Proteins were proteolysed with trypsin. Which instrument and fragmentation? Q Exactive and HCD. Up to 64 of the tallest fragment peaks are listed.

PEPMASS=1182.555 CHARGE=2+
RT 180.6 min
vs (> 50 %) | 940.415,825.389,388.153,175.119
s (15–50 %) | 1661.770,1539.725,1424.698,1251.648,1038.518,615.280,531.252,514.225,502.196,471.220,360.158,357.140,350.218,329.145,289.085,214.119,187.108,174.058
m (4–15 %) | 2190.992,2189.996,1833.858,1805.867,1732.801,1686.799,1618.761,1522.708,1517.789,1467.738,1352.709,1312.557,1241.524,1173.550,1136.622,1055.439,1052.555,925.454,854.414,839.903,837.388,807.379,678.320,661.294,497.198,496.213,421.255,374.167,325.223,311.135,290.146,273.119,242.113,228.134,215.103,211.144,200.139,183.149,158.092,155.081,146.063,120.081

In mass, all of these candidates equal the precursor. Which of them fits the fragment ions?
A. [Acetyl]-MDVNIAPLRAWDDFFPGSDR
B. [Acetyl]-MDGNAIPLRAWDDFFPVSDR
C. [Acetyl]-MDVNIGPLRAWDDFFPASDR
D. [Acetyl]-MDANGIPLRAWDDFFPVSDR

A. Match counts for b and y ions: 22 for A, 7 for B, 9 for C and 7 for D.

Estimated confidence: near certain, 99%
Peak annotations: 175.119 = y1 +R, 290.146 = y2 +D, 531.252 = y5 +PGS, 678.320 = y6 +F, 825.389 = y7 +F, 940.415 = y8 +D, 1055.439 = y9 +D, 1241.524 = y10 +W, 1312.557 = y11 +A, 839.903 = y14^2+ +PLR, 1038.518 = y18^2+, 174.058 = b1 +[Acetyl]-M, 289.085 = b2 +D, 388.153 = b3 +V, 502.196 = b4 +N, 615.280 = b5 +I, 1052.555 = b9, 1424.698 = b12 +AWD, 1539.725 = b13 +D, 1686.799 = b14 +F, 1833.858 = b15 +F, 2189.996 = b19, 158.092 = y1-NH3, 273.119 = y2-NH3, 514.225 = y5-NH3, 661.294 = y6-NH3, 807.379 = y7-H2O, 1661.770 = y14-NH3, 1732.801 = y15-NH3, 1522.708 = b13-NH3, 146.063 = a1, 360.158 = a3, 1805.867 = a15, 1173.550 = prec-H2O^2+, 155.081 = internal PG, 183.149 = internal PL-CO, 187.108 = internal DV-CO, 200.139 = internal NI-CO, 211.144 = internal PL, 214.119 = internal VN, 215.103 = internal DV, 228.134 = internal NI, 242.113 = internal PGS, 329.145 = internal DVN, 357.140 = internal PGSD, 120.081 = imm. F, 2190.992 = b19 13C